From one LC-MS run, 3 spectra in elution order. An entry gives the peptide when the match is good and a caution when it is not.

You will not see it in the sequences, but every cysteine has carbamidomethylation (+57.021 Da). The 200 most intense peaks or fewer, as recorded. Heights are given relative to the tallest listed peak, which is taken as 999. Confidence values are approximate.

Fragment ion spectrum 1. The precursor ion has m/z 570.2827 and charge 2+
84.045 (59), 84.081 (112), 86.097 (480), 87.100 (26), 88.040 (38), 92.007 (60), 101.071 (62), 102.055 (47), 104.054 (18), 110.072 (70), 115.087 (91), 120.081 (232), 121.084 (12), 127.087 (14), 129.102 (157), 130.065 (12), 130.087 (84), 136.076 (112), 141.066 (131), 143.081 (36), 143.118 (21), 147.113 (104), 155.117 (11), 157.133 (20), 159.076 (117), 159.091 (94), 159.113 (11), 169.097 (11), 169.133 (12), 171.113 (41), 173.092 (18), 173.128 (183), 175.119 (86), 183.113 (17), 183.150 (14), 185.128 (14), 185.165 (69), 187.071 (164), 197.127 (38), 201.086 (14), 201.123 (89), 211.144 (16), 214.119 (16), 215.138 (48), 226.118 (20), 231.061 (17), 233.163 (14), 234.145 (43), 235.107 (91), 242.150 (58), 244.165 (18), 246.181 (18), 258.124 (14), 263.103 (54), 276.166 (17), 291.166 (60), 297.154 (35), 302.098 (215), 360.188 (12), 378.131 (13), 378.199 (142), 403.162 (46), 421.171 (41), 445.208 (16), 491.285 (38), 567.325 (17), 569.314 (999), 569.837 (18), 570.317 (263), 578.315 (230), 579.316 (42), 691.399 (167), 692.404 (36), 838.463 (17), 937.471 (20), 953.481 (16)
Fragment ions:
  84.081 immonium K-NH3
  86.097 immonium L/I
  87.100 immonium L/I M+1
  88.040 immonium D
  120.081 immonium F
  121.084 immonium F M+1
  129.102 y1-H2O
  130.087 y1-NH3
  147.113 y1
  159.076 a2
  173.128 internal IS-CO
  183.113 internal IS-H2O
  187.071 b2
  201.123 internal IS
  231.061 internal DD
  234.145 y2
  235.107 internal DF-CO
  263.103 internal DF
  291.166 y3
  302.098 b3
  360.188 y4-H2O
  378.131 internal DDF
  378.199 y4
  491.285 y5
  578.315 y6
  579.316 y6 M+1
  691.399 y7
  692.404 y7 M+1
  838.463 y8
Sequences that fit:
  ADDFISISGSK - 99%
Formula: C49H78N12O19
Calculated mass: 1138.5506 Da
Precursor mass error: +0.2 ppm
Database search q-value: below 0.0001

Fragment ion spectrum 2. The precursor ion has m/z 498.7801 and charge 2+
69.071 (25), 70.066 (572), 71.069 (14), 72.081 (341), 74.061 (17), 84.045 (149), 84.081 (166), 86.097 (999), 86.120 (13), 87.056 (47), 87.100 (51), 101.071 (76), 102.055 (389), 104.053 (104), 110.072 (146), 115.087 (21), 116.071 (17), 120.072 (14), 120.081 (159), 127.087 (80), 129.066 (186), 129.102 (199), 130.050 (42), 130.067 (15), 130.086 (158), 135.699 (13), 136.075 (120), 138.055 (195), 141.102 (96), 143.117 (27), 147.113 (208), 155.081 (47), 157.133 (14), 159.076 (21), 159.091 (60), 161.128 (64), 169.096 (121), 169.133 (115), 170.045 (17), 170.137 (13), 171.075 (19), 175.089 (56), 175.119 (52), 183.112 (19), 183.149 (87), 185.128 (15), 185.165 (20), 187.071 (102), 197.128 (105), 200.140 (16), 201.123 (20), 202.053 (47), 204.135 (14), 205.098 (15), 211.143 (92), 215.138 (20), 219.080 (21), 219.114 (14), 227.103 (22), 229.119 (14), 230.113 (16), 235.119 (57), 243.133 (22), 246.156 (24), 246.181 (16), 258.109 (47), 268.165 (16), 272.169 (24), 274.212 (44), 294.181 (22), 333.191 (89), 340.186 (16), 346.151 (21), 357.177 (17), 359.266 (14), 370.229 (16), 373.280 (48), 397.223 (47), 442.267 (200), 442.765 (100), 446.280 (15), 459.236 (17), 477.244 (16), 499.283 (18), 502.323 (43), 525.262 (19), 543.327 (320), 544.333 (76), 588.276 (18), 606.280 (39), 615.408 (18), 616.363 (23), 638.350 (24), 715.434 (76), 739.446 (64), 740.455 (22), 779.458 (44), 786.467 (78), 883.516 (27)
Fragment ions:
  70.066 immonium P
  71.069 immonium P M+1
  72.081 immonium V
  84.045 immonium E-H2O
  84.081 immonium K-NH3
  86.097 immonium L/I
  87.100 immonium L/I M+1
  101.071 a2
  102.055 immonium E
  129.066 b2
  129.102 y1-H2O
  130.067 b2 M+1
  130.086 y1-NH3
  147.113 y1
  159.076 internal GE-CO
  159.091 immonium W
  169.133 internal PV-CO
  170.137 internal PV-CO M+1
  187.071 internal GE
  197.128 internal PV
  227.103 internal EP
  230.113 a3
  258.109 b3
  272.169 y4^2
  294.181 internal PVP
  333.191 y2
  370.229 y6^2
  397.223 internal PLW
  446.280 y3
  543.327 y4
  544.333 y4 M+1
  739.446 y6
  740.455 y6 M+1
Sequences that fit:
  AGEPVPLWK - 75%
Further peaks fit a co-eluting peptide: IPAVQELVK [z=2] - b2 211.143, y2 246.181, y3 359.266, y5 616.363, b6 638.350, y6 715.434, y7 786.467

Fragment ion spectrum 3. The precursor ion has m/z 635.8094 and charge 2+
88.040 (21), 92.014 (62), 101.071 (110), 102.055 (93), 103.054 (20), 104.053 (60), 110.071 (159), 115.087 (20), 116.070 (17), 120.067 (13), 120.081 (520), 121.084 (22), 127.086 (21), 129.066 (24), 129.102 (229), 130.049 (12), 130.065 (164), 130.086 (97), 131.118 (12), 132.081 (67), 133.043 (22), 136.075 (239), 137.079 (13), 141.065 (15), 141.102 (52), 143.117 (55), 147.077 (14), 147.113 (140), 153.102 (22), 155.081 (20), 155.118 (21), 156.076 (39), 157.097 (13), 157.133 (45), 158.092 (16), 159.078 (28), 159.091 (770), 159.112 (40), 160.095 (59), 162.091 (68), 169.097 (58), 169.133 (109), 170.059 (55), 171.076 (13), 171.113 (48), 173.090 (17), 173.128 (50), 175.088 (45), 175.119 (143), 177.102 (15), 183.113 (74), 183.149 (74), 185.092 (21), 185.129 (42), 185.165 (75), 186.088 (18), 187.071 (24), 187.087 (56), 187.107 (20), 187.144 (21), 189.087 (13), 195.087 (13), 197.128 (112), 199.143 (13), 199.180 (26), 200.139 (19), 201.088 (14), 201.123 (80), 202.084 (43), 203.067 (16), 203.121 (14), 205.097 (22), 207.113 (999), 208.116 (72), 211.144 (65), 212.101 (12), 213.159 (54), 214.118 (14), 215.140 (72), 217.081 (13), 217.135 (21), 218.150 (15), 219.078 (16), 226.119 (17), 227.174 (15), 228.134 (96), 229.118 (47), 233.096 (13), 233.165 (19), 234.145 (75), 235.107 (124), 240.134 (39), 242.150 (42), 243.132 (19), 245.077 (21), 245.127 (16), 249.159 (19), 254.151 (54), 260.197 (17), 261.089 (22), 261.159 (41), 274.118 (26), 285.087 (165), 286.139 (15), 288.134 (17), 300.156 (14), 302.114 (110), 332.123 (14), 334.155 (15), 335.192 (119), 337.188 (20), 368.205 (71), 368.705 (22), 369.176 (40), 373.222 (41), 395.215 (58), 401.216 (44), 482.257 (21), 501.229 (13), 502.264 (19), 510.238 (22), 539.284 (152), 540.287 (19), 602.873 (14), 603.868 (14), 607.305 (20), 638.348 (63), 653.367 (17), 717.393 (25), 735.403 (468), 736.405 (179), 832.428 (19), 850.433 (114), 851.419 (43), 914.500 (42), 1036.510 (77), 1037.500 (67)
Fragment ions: nothing assigned
Sequences that fit: not identified

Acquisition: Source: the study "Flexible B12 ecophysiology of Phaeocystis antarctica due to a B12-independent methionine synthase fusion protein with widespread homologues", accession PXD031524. The biological material was derived from Phaeocystis antarctica. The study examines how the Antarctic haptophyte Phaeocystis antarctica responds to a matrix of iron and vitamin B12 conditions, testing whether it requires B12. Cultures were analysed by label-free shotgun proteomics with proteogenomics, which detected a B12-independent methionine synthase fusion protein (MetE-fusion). Digest: trypsin. Which instrument? Q Exactive.